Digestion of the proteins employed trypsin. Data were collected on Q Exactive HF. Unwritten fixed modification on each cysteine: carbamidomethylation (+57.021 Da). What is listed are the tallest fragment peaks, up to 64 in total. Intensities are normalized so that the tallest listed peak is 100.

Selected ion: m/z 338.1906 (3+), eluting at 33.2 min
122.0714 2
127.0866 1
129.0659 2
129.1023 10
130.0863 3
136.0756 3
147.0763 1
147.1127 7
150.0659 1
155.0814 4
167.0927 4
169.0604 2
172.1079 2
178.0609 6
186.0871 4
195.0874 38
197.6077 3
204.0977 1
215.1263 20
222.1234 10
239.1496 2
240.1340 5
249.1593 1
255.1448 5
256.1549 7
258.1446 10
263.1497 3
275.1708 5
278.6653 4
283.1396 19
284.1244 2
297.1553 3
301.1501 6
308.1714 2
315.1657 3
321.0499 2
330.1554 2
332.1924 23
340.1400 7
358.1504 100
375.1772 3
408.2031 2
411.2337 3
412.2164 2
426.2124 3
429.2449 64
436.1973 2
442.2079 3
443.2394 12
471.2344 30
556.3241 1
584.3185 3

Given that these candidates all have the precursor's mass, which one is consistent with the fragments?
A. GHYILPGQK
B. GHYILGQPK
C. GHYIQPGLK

GHYILPGQK (A).

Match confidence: secure
Ion assignments:
147.1127	y1
275.1708	y2
332.1924	y3
429.2449	y4
215.1263	y4++
195.0874	b2
358.1504	b3
471.2344	b4
584.3185	b5
129.1023	y1-H2O
130.0863	y1-NH3
258.1446	y2-NH3
315.1657	y3-NH3
411.2337	y4-H2O
412.2164	y4-NH3
340.1400	b3-H2O
167.0927	a2
330.1554	a3
443.2394	a4
556.3241	a5
127.0866	internal PG-CO
155.0814	internal PG
186.0871	internal GQ
283.1396	internal PGQ
136.0756	immonium Y